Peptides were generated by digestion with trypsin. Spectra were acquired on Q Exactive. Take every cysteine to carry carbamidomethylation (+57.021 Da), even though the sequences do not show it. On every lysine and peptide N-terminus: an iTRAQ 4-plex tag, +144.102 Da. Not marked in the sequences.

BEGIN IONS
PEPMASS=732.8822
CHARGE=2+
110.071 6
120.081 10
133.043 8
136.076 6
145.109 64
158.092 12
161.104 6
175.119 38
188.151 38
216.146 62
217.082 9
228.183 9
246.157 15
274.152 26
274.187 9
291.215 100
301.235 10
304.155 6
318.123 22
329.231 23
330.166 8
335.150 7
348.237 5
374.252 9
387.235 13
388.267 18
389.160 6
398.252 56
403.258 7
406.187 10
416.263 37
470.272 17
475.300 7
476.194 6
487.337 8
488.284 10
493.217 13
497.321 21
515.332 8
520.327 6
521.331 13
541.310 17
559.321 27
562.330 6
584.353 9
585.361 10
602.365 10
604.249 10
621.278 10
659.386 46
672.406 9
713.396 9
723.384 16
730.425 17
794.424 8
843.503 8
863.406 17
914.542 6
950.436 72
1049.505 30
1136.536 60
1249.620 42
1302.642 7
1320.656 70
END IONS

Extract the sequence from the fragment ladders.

The precursor, m/z 732.8822 with charge state 2+, has neutral mass 1463.750 Da.

In the y series, reading runs from the C-terminus and begins at water plus a proton (19.018):
y1 175.119: +156.101 = R
y2 335.150: +160.031 = C(+57.02)
y3 406.187: +71.037 = A
y4 493.217: +87.030 = S
y5 621.278: +128.061 = Q
y7 863.406: +242.128 = tentatively E + L/I, order unknown
y8 950.436: +87.030 = S
y9 1049.505: +99.069 = V
y10 1136.536: +87.031 = S
y11 1249.620: +113.084 = L/I
Remaining mass between the last y ion and MH+: 215.14 = A with the terminal +144.10

b ladder, read from the N-terminal end, beginning with a proton (1.007):
b1 216.146: +215.139 = A with the terminal +144.10
b2 329.231: +113.085 = L/I
b3 416.263: +87.032 = S
b4 515.332: +99.069 = V
b5 602.365: +87.033 = S

These singly charged ions give only part of the sequence: ALSVS<242.128>QSACR. I and L are not distinguished.

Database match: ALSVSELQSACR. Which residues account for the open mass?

EL accounts for the 242.128 gap (calc. 242.127).
Peptide mass: 1463.752 Da (calculated).

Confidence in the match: high, 99%
What each peak is:
ion	m/z
C(cam) immonium	133.04
intact tag	145.11
y(1)-NH3	158.09
y(1)	175.12
a(1)	188.15
b(1)	216.15
internal SE	217.08
a(2)	301.24
y(2)-NH3	318.12
b(2)	329.23
internal SEL	330.17
y(2)	335.15
a(3)	388.27
y(3)-NH3	389.16
b(3)-H2O	398.25
y(3)	406.19
b(3)	416.26
y(4)-NH3	476.19
a(4)	487.34
y(4)	493.22
b(4)-H2O	497.32
b(4)	515.33
b(5)-H2O	584.35
b(5)	602.37
y(5)-NH3	604.25
y(5)	621.28
b(6)-H2O	713.40
y(7)	863.41
y(8)	950.44
y(9)	1049.51
y(10)	1136.54
y(11)	1249.62